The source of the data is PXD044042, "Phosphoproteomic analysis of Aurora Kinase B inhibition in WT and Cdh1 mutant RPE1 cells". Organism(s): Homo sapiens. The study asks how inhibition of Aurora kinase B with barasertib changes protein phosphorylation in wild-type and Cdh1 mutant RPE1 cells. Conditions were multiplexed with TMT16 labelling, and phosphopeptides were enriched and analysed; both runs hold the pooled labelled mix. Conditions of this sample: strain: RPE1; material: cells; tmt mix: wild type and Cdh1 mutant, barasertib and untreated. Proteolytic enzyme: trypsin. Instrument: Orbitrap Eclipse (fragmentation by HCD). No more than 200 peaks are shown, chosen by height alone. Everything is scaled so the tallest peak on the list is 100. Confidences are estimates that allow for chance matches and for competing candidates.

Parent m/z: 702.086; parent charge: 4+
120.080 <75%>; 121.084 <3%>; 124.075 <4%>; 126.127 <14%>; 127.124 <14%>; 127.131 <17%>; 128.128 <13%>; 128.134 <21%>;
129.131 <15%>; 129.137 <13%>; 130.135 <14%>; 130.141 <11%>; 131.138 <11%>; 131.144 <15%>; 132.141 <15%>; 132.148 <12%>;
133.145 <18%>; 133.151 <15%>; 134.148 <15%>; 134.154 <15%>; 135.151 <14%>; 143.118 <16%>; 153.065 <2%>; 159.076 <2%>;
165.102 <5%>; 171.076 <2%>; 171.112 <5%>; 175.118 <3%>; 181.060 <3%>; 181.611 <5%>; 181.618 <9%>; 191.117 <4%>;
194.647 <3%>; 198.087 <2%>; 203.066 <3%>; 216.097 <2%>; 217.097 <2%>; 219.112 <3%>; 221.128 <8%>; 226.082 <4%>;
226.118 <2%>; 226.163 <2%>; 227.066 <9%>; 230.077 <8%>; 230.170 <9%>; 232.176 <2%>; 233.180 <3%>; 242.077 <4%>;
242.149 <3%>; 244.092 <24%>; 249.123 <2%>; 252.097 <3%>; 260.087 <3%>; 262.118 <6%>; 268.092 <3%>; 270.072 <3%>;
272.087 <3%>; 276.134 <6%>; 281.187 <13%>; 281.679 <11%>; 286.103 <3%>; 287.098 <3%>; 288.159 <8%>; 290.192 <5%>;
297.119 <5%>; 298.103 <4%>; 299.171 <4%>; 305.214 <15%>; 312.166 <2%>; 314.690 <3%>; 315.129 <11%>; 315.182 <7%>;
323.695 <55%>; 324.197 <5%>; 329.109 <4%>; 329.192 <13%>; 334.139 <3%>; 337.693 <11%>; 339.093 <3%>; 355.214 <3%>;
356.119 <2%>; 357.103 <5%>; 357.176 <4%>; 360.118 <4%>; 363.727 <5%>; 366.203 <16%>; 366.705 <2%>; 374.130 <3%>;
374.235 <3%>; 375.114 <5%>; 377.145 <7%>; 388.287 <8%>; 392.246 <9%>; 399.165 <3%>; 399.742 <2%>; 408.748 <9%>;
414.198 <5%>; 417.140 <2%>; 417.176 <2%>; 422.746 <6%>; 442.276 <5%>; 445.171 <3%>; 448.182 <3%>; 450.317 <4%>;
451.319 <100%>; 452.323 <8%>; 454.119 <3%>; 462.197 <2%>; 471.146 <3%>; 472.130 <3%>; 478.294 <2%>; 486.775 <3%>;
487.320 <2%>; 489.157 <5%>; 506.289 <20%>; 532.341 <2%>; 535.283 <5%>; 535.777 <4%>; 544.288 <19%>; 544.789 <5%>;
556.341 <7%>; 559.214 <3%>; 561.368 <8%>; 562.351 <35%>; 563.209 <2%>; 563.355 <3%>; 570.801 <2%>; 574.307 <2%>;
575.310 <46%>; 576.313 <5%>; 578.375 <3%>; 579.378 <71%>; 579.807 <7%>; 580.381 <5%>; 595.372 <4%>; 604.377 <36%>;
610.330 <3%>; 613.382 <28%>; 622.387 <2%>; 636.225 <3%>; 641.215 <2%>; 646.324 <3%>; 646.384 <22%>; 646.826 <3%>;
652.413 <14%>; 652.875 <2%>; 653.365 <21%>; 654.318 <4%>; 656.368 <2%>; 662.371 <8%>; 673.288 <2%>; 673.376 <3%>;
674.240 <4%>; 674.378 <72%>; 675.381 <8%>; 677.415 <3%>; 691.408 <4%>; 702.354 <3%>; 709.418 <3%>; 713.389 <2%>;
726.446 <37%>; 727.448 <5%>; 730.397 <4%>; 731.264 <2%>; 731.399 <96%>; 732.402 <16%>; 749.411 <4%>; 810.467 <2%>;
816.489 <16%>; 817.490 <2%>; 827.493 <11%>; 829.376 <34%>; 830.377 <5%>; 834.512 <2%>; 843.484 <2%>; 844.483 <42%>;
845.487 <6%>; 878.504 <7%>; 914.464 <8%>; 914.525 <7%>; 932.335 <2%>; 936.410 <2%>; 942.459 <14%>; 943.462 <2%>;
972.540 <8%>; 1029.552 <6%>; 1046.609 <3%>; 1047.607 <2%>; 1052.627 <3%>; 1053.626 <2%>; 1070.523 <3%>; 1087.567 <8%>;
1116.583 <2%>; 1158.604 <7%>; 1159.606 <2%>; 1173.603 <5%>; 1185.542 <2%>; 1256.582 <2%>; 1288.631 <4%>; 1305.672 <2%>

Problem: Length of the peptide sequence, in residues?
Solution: A total of 20 residues.

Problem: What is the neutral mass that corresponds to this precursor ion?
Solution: It comes to 2804.315 Da, via (m/z − 1.00728) × 4.

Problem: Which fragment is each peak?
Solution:
451.319	y1
731.399	b5-H3PO4
120.080	imm. F
674.378	b4-H3PO4
579.378	y2
575.310	b3-H3PO4
844.483	b6-H3PO4
726.446	y3
562.351	y2-NH3
829.376	b5
244.092	internal QD
128.134	tag reporter
506.289	b2
133.145	tag reporter
127.131	tag reporter
143.118	internal GI-CO
732.402	b5-H3PO4 iso1
134.148	tag reporter
134.154	tag reporter
129.131	tag reporter
131.144	tag reporter
133.151	tag reporter
132.141	tag reporter
305.214	whole tag
135.151	tag reporter
127.124	tag reporter
942.459	b6
130.135	tag reporter
126.127	tag reporter
128.128	tag reporter
129.137	tag reporter
132.148	tag reporter
131.138	tag reporter
130.141	tag reporter
827.493	y4
315.129	internal QDA
281.679	y2-NH3++
392.246	b1
1087.567	b8-H3PO4
452.323	y1 iso1
221.128	internal TF-CO
561.368	y2-H2O
914.464	a6
972.540	b7-H3PO4
230.077	internal ND
675.381	b4-H3PO4 iso1
1158.604	b9-H3PO4
377.145	internal FND
914.525	y5
1029.552	y6
276.134	internal FQ
262.118	internal FN
845.487	b6-H3PO4 iso1
363.727	y3++
290.192	y2++
576.313	b3-H3PO4 iso1
580.381	y2 iso1
830.377	b5 iso1
375.114	internal DGSD
171.112	internal GI
727.448	y3 iso1
414.198	internal GIQD
1173.603	y8
357.176	internal IQD
242.077	internal DGS-H2O
1288.631	y9
299.171	internal GIQ
191.117	internal AF-CO
563.355	y2-NH3 iso1
242.149	internal IQ
219.112	internal AF
709.418	y3-NH3
260.087	internal DGS
334.139	internal DAF
287.098	internal NDG
1070.523	b7
203.066	internal SD
374.130	internal NDGS
121.084	imm. F iso1
355.214	y3-NH3++
448.182	internal DAFN
1116.583	y7
1159.606	b9-H3PO4 iso1
462.197	internal QDAF
1305.672	b10-H3PO4
673.288	b3
216.097	internal QD-CO
226.163	y1++
810.467	y4-NH3
1185.542	b8
478.294	a2
249.123	internal TF
1256.582	b9
943.462	b6 iso1

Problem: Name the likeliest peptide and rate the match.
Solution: [TMTpro]-SNS[Phospho]VGIQDAFNDGSDSTFQK[TMTpro] (confidence 99%)

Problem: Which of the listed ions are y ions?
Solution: y1, y2, y3, y4, y5, y6, y7, y8 and y9.

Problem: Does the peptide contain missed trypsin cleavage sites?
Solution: No missed sites.